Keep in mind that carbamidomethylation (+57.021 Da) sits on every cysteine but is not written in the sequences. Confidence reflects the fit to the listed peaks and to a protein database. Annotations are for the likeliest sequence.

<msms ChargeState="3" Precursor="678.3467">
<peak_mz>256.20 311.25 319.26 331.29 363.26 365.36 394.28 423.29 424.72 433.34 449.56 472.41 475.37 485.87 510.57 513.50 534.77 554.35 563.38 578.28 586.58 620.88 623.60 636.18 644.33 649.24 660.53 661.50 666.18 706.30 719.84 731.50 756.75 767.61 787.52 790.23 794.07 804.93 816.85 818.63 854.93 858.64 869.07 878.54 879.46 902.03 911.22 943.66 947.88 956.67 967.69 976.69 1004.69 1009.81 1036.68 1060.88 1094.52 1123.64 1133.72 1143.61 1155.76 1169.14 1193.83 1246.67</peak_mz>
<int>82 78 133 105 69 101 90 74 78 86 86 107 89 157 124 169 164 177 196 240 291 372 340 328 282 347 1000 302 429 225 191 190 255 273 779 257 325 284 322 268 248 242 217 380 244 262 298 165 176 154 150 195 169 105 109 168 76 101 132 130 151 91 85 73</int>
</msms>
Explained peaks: y7 787.52, y7(2+) 394.28, y10 1143.61, y17(2+) 967.69, b6 706.30, b9(2+) 510.57, b11 1246.67, b11(2+) 623.60, b16(2+) 878.54, y10-H2O(2+) or a5 563.38
Best match: VVDNYDAIENIPGELIMK
Match confidence: 90%
Cleavages seen: 6 of 17
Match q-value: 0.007
Taxon: Staphylococcus aureus
Measured neutral mass: 2032.018 Da
Residues whose order the peaks leave open: V2-D6, A7-I8, N10-I11, P12-I16, M17-K18

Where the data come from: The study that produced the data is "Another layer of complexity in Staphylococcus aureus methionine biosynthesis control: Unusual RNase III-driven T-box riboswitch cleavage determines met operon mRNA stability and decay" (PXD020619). The analysed material came from Staphylococcus aureus subsp. aureus str. Newman. Conditions of this sample: strain: Newman; material: cells; medium: chemically defined medium without methionine; treatment: methionine addition after methionine deprivation; dose: 10 mM methionine. Digest: trypsin. Fragment m/z values are accurate only to about 0.5.